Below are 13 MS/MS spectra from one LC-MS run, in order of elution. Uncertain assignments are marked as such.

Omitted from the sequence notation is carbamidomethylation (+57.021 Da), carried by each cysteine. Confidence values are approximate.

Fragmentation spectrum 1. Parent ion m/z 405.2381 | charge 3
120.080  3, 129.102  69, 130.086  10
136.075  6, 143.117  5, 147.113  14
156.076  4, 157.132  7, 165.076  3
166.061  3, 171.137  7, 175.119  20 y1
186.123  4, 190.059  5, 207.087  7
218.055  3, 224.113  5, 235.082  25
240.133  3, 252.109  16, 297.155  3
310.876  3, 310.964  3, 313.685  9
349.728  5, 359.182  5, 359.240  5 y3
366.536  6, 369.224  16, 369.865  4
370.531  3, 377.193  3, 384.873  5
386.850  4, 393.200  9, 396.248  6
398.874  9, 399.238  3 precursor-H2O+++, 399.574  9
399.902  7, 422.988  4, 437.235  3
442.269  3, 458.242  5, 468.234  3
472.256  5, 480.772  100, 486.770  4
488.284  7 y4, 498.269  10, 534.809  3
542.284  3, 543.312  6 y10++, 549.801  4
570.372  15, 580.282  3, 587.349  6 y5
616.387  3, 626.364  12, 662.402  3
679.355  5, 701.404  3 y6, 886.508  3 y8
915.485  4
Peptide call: KAQGKNVEAIR
Est. probability: 90%
Calculated mass: 1212.6939 Da; Species: Homo sapiens

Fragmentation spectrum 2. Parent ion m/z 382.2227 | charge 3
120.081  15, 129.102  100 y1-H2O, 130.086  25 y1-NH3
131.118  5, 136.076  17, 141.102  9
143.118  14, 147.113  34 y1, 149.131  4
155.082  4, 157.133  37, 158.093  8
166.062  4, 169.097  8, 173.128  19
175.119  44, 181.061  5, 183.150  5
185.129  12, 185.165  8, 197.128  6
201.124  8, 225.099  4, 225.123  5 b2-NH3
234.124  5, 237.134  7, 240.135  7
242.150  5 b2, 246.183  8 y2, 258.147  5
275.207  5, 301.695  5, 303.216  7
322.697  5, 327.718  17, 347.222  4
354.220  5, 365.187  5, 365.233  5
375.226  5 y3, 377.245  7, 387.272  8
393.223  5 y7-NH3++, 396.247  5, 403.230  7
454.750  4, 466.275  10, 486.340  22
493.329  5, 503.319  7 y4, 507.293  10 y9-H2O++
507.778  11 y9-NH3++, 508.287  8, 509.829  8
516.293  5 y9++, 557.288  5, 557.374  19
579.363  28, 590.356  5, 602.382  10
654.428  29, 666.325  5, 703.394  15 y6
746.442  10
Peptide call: LQTVAEKEVK
Est. probability: 98%
Calculated mass: 1143.6499 Da; Species: Homo sapiens
Probably mixed in: KKVHPAVVIR, 3+, precursor 382.92. Ions: 175.119: y1; 387.272: y3; 486.340: y4; 493.329: b4; 557.374: y5; 654.428: y6

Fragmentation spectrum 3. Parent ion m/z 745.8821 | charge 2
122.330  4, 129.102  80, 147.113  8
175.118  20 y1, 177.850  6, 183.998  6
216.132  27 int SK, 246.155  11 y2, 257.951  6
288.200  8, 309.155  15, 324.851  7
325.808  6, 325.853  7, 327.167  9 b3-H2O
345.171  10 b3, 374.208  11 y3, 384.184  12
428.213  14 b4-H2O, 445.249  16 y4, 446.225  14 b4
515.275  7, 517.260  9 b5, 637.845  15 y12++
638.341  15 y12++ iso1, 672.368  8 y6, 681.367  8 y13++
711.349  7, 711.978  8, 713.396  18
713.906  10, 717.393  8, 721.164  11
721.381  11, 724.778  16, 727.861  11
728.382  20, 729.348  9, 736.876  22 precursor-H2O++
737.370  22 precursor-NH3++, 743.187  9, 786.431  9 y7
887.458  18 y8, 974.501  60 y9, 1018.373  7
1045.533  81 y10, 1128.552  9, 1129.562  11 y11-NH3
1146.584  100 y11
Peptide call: [Acetyl]-SSKTASTNNIAQAR
Est. probability: 99%
Calculated mass: 1489.7485 Da; Species: Homo sapiens

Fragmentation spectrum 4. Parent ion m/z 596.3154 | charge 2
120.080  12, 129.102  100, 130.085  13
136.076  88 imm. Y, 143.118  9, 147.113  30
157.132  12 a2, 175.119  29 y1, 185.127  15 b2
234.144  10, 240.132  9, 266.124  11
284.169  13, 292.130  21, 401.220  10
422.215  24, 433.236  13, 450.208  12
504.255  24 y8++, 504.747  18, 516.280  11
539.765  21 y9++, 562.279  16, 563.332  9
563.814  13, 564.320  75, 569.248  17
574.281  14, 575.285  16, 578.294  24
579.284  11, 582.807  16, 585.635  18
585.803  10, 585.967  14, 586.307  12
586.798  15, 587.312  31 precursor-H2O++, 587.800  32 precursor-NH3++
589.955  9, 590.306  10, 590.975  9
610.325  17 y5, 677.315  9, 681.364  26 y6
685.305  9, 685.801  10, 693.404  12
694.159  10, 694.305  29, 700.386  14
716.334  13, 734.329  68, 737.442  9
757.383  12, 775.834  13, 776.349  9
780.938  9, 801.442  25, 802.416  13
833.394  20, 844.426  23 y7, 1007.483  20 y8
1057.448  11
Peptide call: IAYYASKGYR
Est. probability: 90%
Calculated mass: 1190.6084 Da; Species: Homo sapiens
Probably mixed in: HQGVM[Oxidation]VGM[Oxidation]GQKDSYVGDEAQSK, 4+, precursor 596.52. Ions: 147.113: y1; 234.144: y2; 266.124: b2; 422.215: b4; 433.236: y4; 562.279: y5; 569.248: b5; 734.329: y7; 833.394: y8; 1057.448: b10

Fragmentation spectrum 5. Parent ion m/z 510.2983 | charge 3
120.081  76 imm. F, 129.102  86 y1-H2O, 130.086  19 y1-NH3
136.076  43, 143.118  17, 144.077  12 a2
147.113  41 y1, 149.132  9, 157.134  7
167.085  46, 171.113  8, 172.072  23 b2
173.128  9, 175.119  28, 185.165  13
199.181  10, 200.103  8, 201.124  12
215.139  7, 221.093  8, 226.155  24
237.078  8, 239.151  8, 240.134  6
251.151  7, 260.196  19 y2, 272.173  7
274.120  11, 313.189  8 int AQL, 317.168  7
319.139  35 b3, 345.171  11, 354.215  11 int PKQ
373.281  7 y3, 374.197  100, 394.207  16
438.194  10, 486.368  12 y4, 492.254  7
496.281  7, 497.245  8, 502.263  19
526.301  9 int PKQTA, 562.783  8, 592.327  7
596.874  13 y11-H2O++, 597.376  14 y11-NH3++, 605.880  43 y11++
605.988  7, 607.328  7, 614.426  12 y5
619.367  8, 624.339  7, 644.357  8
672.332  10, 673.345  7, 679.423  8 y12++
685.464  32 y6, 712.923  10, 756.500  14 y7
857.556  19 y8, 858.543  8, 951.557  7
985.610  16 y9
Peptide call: NGFPKQTAAQLILK
Est. probability: 99%
Calculated mass: 1527.8773 Da; Species: Homo sapiens

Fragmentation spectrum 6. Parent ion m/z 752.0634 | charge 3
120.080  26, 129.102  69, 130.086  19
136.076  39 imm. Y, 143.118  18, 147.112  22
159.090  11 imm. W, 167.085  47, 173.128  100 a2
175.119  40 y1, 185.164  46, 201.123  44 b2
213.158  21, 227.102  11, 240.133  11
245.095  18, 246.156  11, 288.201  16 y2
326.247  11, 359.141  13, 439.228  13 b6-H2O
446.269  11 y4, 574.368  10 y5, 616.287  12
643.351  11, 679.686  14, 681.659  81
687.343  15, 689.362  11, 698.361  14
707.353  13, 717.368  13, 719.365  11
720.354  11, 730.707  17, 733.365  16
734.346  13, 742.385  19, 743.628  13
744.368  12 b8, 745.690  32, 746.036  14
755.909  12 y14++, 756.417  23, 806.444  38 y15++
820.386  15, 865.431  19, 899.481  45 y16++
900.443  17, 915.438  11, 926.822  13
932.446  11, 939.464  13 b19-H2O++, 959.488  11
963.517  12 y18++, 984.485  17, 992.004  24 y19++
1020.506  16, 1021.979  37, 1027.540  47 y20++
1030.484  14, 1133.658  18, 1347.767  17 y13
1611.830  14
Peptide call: TVAGGAWTYNTTSAVTVKSAIR
Est. probability: 99%
Calculated mass: 2253.1753 Da; Species: Homo sapiens

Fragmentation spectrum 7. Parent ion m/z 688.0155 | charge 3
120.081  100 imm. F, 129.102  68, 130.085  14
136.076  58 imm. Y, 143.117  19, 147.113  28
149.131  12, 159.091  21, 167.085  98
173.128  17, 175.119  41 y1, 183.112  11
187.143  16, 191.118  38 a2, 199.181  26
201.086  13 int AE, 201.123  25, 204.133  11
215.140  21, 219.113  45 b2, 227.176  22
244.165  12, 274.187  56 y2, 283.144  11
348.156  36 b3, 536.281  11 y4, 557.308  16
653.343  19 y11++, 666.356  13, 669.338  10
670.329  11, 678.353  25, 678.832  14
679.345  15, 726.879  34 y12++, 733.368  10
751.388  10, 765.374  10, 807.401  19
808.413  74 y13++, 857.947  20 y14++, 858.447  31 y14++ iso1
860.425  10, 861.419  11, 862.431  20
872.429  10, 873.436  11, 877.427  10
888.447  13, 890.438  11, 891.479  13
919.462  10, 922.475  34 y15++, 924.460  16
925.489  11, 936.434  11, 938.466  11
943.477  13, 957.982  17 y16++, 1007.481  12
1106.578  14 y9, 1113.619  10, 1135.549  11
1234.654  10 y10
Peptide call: FAEVYFAQSQQKVFDVR
Est. probability: 99%
Calculated mass: 2061.0320 Da; Species: Homo sapiens

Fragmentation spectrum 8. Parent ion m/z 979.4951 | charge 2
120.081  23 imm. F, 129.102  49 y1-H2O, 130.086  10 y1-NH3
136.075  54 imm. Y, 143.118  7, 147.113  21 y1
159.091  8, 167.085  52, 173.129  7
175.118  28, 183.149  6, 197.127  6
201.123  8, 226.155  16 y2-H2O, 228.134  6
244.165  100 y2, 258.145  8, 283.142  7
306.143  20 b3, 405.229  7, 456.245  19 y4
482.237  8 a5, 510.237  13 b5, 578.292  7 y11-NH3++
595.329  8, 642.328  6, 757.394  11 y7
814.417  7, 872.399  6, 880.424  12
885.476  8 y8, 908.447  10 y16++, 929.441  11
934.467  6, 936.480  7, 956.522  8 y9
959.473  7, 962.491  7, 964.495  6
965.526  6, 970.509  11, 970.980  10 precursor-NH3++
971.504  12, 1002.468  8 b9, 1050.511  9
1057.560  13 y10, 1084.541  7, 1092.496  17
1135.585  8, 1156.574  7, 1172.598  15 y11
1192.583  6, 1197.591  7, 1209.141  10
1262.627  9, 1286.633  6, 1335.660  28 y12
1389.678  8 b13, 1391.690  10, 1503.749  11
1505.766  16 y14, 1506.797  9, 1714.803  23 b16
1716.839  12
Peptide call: AAYFGIYDTAKGMLPDPK
Est. probability: 90%
Calculated mass: 1956.9655 Da; Species: Homo sapiens

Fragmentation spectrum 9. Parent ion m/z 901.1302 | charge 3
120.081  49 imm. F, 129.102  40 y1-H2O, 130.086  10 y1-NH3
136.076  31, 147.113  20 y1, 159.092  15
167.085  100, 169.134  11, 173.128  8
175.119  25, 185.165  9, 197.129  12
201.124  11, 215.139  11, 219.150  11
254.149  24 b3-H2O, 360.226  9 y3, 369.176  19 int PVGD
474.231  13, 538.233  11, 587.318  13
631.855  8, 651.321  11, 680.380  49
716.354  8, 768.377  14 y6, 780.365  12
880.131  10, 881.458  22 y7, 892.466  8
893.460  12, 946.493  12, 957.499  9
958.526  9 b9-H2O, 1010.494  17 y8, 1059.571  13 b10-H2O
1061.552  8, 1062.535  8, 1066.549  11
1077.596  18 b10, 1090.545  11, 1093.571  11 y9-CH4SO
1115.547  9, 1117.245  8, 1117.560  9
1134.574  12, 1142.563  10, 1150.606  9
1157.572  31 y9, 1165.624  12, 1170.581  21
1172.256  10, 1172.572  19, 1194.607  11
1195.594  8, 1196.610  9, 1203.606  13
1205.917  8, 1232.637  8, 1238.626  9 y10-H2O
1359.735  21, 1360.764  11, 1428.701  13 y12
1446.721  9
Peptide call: ATVLQKTSFTPVGDVFELNFM[Oxidation]NVK
Est. probability: 90%
Calculated mass: 2700.3833 Da; Species: Homo sapiens

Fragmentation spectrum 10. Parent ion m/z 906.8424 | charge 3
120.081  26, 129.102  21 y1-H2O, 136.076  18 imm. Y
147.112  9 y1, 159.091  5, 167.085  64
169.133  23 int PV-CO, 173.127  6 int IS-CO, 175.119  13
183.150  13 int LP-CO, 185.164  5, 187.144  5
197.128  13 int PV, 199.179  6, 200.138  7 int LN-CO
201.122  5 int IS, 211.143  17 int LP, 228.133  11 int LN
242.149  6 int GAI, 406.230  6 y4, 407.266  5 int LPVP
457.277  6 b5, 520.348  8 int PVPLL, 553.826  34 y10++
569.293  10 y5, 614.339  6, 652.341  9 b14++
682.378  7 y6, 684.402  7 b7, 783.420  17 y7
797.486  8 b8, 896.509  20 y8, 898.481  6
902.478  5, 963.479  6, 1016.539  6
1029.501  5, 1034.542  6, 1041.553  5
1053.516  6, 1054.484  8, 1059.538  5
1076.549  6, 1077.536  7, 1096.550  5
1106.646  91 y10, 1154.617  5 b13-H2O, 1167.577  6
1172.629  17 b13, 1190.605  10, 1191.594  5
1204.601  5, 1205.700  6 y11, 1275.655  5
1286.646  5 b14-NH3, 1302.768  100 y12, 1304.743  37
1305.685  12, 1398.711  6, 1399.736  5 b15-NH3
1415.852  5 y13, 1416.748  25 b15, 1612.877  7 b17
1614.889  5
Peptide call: SKGAILNISSGSGMLPVPLLTIYSATK
Est. probability: 99%
Calculated mass: 2717.5037 Da; Species: Homo sapiens

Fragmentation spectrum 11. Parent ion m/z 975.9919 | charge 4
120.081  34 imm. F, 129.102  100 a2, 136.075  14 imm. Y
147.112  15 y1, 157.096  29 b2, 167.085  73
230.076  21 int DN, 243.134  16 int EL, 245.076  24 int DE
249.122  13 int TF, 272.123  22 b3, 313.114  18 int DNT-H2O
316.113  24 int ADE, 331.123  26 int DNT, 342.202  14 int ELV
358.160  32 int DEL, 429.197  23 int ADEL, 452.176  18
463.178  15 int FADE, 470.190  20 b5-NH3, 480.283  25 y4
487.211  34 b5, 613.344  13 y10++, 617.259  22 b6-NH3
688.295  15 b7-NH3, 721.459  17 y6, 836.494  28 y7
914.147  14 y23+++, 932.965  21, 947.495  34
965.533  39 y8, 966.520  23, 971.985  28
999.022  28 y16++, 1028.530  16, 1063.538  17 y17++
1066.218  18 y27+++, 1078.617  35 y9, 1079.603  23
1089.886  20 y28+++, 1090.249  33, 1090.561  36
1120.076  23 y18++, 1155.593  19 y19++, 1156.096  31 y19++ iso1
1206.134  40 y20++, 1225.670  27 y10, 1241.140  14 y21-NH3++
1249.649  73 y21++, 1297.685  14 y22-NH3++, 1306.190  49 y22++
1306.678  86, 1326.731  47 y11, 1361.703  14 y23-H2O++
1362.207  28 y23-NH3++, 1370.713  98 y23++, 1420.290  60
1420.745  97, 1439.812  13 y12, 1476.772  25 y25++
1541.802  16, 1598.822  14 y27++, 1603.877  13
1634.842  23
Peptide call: GVDNTFADELVELSTALEHQEYITFLEDLKSFVK
Est. probability: 99%
Calculated mass: 3899.9357 Da; Species: Homo sapiens

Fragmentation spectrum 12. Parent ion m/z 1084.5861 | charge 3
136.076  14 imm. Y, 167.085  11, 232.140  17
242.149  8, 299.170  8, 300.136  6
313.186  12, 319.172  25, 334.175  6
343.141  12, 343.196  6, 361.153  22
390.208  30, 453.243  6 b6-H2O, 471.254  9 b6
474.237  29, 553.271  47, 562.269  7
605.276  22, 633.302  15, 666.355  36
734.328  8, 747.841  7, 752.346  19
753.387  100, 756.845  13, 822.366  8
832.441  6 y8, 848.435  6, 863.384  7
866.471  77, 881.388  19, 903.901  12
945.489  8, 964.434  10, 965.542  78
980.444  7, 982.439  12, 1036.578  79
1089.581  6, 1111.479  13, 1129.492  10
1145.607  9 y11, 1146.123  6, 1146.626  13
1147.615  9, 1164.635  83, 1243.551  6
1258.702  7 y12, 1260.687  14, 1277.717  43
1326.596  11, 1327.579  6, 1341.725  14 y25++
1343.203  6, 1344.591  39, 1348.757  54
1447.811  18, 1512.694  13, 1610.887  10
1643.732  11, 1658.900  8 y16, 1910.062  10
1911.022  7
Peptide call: VGATAAVYSAAILEYLTAEVLELAGNASKDLK
Est. probability: 60%

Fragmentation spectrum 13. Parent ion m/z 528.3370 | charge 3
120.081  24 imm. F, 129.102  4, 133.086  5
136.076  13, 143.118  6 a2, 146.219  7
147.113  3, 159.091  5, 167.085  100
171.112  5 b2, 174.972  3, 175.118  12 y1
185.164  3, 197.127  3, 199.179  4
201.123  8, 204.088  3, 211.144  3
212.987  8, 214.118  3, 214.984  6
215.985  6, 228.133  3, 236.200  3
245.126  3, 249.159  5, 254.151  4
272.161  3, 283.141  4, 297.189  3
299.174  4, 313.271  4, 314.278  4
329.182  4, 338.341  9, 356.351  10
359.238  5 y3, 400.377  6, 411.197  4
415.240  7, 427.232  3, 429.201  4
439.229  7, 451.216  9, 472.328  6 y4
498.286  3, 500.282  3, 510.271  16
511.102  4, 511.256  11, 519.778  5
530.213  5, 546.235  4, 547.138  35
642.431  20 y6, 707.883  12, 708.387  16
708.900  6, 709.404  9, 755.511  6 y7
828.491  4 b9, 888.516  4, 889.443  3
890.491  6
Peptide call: LGVIGFAGLIGLLLAR
Est. probability: 90%
Calculated mass: 1581.9970 Da; Species: Homo sapiens

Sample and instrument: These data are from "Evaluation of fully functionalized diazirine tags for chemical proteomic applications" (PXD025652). Organism of origin: Homo sapiens. Photo-affinity labeling with fully functionalized diazirine tags was used to compare the proteins captured by different tags and probes in human cells. Labeled proteins were enriched on streptavidin and quantified by TMT 10-plex proteomics. Cleavage enzyme: trypsin. Peptides were fragmented with HCD and the spectra were recorded on Orbitrap Fusion Lumos.